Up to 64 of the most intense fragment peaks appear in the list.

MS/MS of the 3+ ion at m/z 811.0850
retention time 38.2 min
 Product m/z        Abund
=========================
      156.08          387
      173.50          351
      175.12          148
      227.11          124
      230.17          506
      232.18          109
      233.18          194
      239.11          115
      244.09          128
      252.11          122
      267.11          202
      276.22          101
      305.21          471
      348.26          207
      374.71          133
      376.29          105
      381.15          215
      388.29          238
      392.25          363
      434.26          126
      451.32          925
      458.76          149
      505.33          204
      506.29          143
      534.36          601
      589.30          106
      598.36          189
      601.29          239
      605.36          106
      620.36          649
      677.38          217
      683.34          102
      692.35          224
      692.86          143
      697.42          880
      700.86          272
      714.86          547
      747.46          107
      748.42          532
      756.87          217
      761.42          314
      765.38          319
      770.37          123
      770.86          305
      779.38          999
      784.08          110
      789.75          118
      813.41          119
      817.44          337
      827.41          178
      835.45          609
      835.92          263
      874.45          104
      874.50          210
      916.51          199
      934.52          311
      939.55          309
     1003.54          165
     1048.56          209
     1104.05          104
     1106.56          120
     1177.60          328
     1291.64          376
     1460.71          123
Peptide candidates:
  (tmtpro)-SLDGASVNENHEIYM(ox)K(tmtpro), 0.99
Monoisotopic mass: 2430.2346 Da
Error: -0.6 ppm
Protein: Erythrocyte membrane protein band 4.1-like 3 (Epb41l3, A6KF70)
Location: 446-461
Taxon: Rattus norvegicus
Observed mass: 2430.233 Da
Order not fixed by the main ion series: none
Interpreted peaks: 779.38 b12^2+, 451.32 y1, 697.42 y3-CH4SO, 620.36 b3, 835.45 b6, 534.36 y2-CH4SO, 714.86 b11^2+, 748.42 b5, 305.21 whole tag, 1291.64 b10, 392.25 b1, 817.44 b6-H2O, 1177.60 b9, 761.42 y3, 934.52 b7, 939.55 y5-CH4SO, 770.86 b12-NH3^2+, 835.92 b13^2+, 692.35 y8^2+, 677.38 b4, 381.15 internal-ENH, 874.50 y4, 1048.56 b8, 505.33 b2, 267.11 internal-HE, 916.51 b7-H2O, 598.36 y2, 827.41 b13-NH3^2+, 1003.54 y5, 244.09 internal-NE, 770.37 b12-H2O^2+, 252.11 internal-NH, 789.75 parent-CH4SO^3+, 239.11 internal-HE-CO, 683.34 y8-H2O^2+

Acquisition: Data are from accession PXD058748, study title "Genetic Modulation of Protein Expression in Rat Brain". The sample material stems from Rattus norvegicus. Sample details: material: whole brain. The peptides result from digestion with trypsin. Peptides were fragmented with HCD and the spectra were recorded on Orbitrap Fusion.